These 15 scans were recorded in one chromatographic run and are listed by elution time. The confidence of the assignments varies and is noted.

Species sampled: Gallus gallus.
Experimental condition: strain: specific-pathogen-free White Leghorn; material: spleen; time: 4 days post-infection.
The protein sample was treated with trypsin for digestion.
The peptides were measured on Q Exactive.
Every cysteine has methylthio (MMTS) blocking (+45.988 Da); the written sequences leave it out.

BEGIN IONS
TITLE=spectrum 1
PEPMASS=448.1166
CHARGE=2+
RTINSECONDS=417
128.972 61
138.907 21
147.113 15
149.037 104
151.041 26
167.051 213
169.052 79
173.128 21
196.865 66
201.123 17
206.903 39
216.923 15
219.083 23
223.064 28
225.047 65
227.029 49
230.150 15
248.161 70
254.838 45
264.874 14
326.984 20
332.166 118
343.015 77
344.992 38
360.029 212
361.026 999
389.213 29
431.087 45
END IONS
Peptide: none found
Precursor neutral mass: 894.219 Da

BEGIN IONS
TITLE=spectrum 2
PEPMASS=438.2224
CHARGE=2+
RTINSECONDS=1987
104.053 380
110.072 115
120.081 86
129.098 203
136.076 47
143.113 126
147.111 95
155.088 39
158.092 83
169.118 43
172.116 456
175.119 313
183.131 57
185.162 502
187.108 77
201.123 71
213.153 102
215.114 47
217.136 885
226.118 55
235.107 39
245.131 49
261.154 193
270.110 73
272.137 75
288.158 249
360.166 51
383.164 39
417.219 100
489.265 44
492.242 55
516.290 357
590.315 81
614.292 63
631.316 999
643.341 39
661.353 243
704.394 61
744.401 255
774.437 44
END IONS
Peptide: MIDVQNR (prob. 0.90)
Error: -3.2 ppm; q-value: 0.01; Precursor neutral mass: 874.430 Da; Order not fixed by the main ion series: Q5-N6
Fragment annotation:
mz,ion
175.119,y1
417.219,y3
516.290,y4
631.316,y5
744.401,y6
245.131,b2
158.092,y1-NH3
272.137,y2-NH3
614.292,y5-NH3
217.136,a2
104.053,immonium M
Probably mixed in: VIATDINK/2 at m/z 437.26, with y2 261.154, y4 489.265, y5 590.315, y6 661.353, y7 774.437

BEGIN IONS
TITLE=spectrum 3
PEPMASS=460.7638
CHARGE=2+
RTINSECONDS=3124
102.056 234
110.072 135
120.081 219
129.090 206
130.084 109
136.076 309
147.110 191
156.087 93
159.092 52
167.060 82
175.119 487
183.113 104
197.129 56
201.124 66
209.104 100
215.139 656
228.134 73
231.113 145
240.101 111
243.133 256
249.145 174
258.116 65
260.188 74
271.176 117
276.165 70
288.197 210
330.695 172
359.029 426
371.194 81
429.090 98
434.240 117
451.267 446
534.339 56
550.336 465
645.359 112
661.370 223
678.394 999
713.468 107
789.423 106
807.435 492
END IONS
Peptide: IENIYIR (prob. 0.65)
Precursor neutral mass: 919.513 Da
Fragment annotation:
mz,ion
175.119,y1
451.267,y3
678.394,y5
807.435,y6
243.133,b2
271.176,y2-NH3
434.240,y3-NH3
661.370,y5-NH3
789.423,y6-H2O
215.139,a2
228.134,internal NI
102.056,immonium E
136.076,immonium Y

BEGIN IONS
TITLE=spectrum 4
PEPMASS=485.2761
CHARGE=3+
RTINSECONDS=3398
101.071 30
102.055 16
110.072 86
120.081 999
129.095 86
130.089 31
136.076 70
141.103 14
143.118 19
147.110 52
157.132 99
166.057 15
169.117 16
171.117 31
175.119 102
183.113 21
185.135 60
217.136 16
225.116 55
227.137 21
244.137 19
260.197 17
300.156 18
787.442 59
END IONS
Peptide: no confident match
Precursor neutral mass: 1452.806 Da

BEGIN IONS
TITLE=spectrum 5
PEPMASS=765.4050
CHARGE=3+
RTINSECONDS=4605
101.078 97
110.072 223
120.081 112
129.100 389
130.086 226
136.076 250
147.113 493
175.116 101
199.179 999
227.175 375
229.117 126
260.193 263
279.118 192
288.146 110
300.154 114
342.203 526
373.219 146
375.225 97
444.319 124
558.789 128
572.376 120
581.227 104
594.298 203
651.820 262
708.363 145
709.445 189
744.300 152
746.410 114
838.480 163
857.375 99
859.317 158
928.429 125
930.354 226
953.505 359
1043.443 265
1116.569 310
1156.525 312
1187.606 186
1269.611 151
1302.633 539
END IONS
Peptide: unidentified
Precursor neutral mass: 2293.193 Da

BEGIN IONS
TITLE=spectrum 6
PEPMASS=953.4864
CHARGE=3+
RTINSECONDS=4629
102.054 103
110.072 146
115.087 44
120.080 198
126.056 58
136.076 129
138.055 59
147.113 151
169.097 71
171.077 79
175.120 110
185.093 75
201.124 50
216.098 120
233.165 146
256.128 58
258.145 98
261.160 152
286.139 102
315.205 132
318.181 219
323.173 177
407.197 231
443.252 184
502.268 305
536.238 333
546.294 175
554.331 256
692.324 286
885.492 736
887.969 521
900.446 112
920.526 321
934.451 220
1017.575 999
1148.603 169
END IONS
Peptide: LFGTSPAPEPSPPQPDAAAAAPPHPAAPAK (prob. 0.90)
Error: -0.9 ppm; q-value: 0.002; Precursor neutral mass: 2857.437 Da; Order not fixed by the main ion series: L1-F2, T4-E9, P10-S11, P12-A21, P22-H24, P25-A27, P28-A29
Fragment annotation:
mz,ion
147.113,y1
315.205,y3
554.331,y6
885.492,y9
443.252,y9 2+
887.969,y19 2+
261.160,b2
318.181,b3
900.446,b9
201.124,y2-NH3
233.165,a2
169.097,internal PA
185.093,internal SP
256.128,internal SPA
286.139,internal TSP
323.173,internal PPQ
102.054,immonium E
110.072,immonium H
120.080,immonium F

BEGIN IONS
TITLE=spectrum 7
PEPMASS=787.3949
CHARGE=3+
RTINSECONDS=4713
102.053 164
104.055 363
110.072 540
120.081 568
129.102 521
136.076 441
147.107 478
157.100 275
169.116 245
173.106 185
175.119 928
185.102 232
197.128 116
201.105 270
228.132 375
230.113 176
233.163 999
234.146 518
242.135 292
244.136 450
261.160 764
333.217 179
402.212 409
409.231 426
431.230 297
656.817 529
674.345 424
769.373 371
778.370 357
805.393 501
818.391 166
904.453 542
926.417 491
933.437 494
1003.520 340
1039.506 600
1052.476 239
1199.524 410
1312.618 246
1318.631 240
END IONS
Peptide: unidentified
Precursor neutral mass: 2359.163 Da

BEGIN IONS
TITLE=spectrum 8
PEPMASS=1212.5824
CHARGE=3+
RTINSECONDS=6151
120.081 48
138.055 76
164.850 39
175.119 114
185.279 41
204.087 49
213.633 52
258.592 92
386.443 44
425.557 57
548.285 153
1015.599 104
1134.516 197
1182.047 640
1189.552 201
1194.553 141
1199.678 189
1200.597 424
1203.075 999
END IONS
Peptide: none found
Precursor neutral mass: 3634.725 Da

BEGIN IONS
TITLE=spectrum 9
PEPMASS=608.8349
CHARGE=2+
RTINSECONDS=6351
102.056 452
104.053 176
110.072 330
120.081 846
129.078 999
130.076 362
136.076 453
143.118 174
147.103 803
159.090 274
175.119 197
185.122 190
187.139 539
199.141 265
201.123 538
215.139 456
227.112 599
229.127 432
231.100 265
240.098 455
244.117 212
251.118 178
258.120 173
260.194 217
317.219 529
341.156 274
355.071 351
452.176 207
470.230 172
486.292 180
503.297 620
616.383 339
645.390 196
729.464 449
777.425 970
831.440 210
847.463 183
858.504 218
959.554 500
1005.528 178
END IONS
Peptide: EQTELIWGIK (prob. 0.95)
Error: +4.4 ppm; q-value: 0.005; Precursor neutral mass: 1215.655 Da; Order not fixed by the main ion series: E1-Q2, I9-K10
Fragment annotation:
mz,ion
260.194,y2
317.219,y3
503.297,y4
616.383,y5
729.464,y6
858.504,y7
959.554,y8
240.098,b2-H2O
102.056,a1
159.090,immonium W

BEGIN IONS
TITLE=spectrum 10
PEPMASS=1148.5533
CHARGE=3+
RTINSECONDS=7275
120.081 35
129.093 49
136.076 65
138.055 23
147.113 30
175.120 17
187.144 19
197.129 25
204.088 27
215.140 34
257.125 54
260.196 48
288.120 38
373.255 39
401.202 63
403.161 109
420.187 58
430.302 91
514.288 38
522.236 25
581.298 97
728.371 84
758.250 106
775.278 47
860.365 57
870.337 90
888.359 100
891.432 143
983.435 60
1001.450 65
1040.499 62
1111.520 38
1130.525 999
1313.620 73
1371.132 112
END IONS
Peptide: none found
Precursor neutral mass: 3442.638 Da

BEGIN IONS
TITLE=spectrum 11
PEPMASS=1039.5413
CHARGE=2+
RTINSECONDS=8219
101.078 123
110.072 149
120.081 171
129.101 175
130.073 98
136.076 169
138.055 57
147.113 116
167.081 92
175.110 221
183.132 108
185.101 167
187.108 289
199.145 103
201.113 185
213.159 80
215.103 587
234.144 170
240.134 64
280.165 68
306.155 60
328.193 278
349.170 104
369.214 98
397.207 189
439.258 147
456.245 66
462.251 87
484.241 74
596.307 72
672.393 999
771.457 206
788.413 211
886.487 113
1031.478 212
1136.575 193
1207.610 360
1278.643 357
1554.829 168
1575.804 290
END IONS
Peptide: no peptide assigned
Precursor neutral mass: 2077.068 Da

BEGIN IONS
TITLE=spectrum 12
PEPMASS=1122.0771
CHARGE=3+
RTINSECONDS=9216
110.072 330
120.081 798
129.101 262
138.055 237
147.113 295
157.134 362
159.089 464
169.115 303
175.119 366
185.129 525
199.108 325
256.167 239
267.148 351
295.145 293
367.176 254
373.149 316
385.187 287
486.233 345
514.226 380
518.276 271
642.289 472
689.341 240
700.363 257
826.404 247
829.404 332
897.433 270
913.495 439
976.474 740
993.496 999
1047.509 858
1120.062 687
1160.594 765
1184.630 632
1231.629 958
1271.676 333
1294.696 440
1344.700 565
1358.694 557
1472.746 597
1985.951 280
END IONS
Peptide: no peptide assigned
Precursor neutral mass: 3363.209 Da
Several fragments fit a peptide of similar m/z: ALAPTWEQLALAFEHSETVK/2 at m/z 1121.08, with y1 147.113, b2 185.129, b3 256.167, y6 700.363, y7 829.404, y8 976.474, y9 1047.509, y10 1160.594, y11 1231.629

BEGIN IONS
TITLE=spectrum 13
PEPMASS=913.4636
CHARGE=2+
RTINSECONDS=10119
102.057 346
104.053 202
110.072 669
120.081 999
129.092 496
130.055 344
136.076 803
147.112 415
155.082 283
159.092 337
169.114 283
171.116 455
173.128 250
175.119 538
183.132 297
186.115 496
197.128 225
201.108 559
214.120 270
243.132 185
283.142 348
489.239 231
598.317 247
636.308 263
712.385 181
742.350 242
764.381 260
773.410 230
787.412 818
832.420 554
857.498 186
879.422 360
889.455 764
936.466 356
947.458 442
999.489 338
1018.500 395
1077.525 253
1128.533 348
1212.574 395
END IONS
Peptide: none found
Precursor neutral mass: 1824.913 Da

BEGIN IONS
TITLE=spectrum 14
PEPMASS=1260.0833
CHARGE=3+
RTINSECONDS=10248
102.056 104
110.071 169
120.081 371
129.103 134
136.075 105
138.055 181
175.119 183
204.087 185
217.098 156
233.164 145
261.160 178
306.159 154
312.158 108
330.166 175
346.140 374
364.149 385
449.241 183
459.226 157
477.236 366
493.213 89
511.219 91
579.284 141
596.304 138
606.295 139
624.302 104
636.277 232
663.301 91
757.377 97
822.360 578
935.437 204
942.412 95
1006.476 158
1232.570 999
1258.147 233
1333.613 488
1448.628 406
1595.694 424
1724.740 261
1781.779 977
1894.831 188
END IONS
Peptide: unknown
Precursor neutral mass: 3777.228 Da

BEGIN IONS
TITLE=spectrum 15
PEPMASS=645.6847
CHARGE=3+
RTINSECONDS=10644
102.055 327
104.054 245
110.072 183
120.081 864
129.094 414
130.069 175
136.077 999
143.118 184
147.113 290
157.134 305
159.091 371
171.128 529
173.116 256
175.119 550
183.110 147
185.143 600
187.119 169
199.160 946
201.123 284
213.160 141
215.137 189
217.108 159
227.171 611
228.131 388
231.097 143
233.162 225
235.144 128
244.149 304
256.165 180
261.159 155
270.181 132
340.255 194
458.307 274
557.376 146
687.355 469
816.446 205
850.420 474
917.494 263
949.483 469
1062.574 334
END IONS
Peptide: VVALLTEYETGDSVVAIR (prob. 0.85)
Error: -2.0 ppm; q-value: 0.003; Precursor neutral mass: 1934.032 Da; Order not fixed by the main ion series: V1-A3, L4-E9, G11-S13, V15-I17
Fragment annotation:
mz,ion
175.119,y1
458.307,y4
557.376,y5
816.446,y8
917.494,y9
270.181,b3
102.055,immonium E
136.077,immonium Y